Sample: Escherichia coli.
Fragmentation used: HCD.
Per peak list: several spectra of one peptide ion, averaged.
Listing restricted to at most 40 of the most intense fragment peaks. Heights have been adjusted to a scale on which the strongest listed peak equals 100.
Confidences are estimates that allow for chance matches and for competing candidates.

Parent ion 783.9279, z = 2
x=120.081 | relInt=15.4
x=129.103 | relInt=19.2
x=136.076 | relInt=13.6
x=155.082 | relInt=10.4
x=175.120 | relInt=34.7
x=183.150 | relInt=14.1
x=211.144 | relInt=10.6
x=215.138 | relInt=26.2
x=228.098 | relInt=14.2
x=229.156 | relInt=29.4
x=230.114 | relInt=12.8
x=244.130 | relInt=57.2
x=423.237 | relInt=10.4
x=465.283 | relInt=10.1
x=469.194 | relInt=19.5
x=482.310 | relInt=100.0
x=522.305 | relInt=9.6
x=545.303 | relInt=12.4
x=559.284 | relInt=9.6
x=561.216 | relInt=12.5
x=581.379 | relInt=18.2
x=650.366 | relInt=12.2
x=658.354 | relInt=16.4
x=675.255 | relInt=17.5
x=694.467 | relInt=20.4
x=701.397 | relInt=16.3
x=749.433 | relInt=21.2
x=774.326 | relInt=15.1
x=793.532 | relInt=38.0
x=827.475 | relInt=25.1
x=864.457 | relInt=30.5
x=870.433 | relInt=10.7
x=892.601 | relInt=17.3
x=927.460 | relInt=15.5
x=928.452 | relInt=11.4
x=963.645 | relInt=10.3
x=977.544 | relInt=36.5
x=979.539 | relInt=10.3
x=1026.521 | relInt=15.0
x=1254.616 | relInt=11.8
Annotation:
482.31 y4
793.53 y7
175.12 y1
694.47 y6
581.38 y5
675.26 b7
892.60 y8
774.33 b8
963.65 y9
465.28 y4-NH3
Potential peptides:
1. AS[+43.0058]GTDEAVVLVPPIR: 0.99
Modifications: carbamylation on S2
Formula: C68H115N19O23
Bond coverage: 7 of 14
Protein match: Large ribosomal subunit assembly factor BipA (bipA, P0DTT0)
Residues: 548-562
Species: Escherichia coli
Order taken from the database: A1-E6, P12-I14